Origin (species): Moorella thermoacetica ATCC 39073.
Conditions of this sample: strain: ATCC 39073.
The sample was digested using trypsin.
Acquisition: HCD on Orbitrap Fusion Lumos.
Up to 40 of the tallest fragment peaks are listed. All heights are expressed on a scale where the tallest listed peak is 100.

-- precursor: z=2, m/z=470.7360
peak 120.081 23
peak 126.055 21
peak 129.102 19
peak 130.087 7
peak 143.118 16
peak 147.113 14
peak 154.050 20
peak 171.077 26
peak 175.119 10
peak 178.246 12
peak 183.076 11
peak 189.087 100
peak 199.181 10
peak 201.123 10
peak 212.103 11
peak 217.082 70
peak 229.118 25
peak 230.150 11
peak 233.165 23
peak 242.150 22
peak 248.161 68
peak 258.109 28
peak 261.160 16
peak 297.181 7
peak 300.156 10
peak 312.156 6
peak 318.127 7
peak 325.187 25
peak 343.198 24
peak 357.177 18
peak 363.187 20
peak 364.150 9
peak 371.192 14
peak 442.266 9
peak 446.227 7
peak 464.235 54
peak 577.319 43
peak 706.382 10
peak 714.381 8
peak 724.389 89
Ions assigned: 147.11 (y1+), 248.16 (y2+), 363.19 (y3+), 464.24 (y4+), 577.32 (y5+), 724.39 (y6+), 217.08 (b2+), 364.15 (b3+), 129.10 (y1-H2O+), 130.09 (y1-NH3+), 230.15 (y2-H2O+), 446.23 (y4-H2O+), 706.38 (y6-H2O+), 189.09 (a2+), 233.17 (internal-FL-CO), 261.16 (internal-FL), 318.13 (internal-TDT), 120.08 (F immonium)
Sequence: SEFLTDTK, confident
Calculated mass: 939.4549 Da
Precursor error: +2.7 ppm
Intensity explained: 63%
Bonds covered: 6 of 7
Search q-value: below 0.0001
Neutral mass: 939.457 Da